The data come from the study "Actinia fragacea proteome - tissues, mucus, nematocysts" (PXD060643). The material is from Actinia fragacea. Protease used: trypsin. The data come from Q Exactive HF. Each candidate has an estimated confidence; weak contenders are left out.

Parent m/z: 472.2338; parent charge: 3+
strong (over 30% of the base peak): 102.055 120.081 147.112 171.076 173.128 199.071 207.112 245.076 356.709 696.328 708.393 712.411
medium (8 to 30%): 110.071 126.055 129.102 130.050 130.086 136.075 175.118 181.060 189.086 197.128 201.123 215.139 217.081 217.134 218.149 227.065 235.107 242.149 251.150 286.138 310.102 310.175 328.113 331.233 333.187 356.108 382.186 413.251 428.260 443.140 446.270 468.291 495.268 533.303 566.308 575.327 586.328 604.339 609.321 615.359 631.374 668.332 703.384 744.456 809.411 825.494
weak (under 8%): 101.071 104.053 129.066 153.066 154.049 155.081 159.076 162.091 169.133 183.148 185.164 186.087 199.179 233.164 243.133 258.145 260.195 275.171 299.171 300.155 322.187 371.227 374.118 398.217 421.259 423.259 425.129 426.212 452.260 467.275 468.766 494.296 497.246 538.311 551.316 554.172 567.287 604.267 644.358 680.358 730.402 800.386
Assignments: 147.112: y1; 218.149: y2; 331.233: y3; 468.291: y4; 615.359: y5; 712.411: y6; 356.709: y6²⁺; 825.494: y7; 413.251: y7²⁺; 217.081: b2; 129.102: y1-H2O; 130.086: y1-NH3; 201.123: y2-NH3; 468.766: y8-H2O²⁺; 199.071: b2-H2O; 328.113: b3-H2O; 443.140: b4-H2O; 102.055: a1; 189.086: a2; 322.187: internal HLA; 356.108: internal EDE-H2O; 374.118: internal EDE; 382.186: internal PFH; 398.217: internal FHL; 495.268: internal LPFH; 566.308: internal PFHLA; 110.071: H immonium; 120.081: F immonium
Leading candidate: ESEDELPFHLAK
Estimated confidence: 99%
PTMs: none; Chemical formula: C63H95N15O22; Calculated monoisotopic mass: 1413.6776 Da; Error: +1.4 ppm; Share of listed intensity explained: 41%; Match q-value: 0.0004; Neutral mass: 1413.680 Da